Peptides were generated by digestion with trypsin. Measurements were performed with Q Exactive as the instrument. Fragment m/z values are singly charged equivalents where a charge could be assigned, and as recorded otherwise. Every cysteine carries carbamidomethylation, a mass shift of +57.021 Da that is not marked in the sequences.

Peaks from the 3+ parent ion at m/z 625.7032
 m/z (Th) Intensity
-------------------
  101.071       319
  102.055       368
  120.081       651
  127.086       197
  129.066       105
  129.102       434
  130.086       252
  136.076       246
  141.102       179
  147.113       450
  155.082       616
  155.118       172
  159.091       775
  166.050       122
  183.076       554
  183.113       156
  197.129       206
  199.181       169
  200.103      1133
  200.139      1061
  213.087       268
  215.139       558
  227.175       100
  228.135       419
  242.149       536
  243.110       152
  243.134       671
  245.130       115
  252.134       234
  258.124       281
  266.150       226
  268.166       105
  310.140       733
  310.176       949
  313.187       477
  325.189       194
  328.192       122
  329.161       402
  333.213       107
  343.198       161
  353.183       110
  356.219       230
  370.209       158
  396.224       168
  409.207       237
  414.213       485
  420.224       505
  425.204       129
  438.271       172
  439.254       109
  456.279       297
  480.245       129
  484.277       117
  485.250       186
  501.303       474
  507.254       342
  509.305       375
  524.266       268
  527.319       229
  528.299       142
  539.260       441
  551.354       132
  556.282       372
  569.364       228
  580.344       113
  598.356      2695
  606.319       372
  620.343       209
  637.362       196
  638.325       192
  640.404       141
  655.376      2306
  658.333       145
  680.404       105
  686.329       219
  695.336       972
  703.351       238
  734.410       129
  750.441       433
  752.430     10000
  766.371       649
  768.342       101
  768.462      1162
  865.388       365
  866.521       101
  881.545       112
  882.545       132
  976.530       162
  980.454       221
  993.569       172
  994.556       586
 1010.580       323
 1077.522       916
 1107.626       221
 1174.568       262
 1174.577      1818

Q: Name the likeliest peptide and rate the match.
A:
#1 AQLTLQIIELPGPPASVK [near certain]

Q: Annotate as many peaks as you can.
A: {"101.071": "Q immonium", "102.055": "E immonium", "127.086": "int. PG-CO", "129.102": "y1-H2O", "130.086": "y1-NH3", "147.113": "y1", "155.082": "int. PG", "183.076": "b2-NH3", "197.129": "int. LT-H2O", "199.181": "int. II-CO", "200.103": "b2", "215.139": "int. LT", "227.175": "int. II", "242.149": "y5-H2O++", "243.134": "int. IE", "252.134": "int. PGP", "266.150": "int. PPA", "268.166": "int. LPG", "313.187": "b3", "325.189": "int. QLT-H2O", "328.192": "y7++", "333.213": "y3", "343.198": "int. QLT", "353.183": "int. PPAS", "356.219": "int. IIE", "396.224": "b4-H2O", "420.224": "int. PGPPA", "456.279": "int. QLTL", "484.277": "y5-NH3", "501.303": "y5", "507.254": "int. PGPPAS", "509.305": "b5-H2O", "527.319": "b5", "580.344": "y6-H2O", "598.356": "y6", "637.362": "b6-H2O", "655.376": "b6", "752.430": "y8", "768.462": "b7", "881.545": "b8", "993.569": "b9-NH3", "994.556": "y10", "1010.580": "b9"}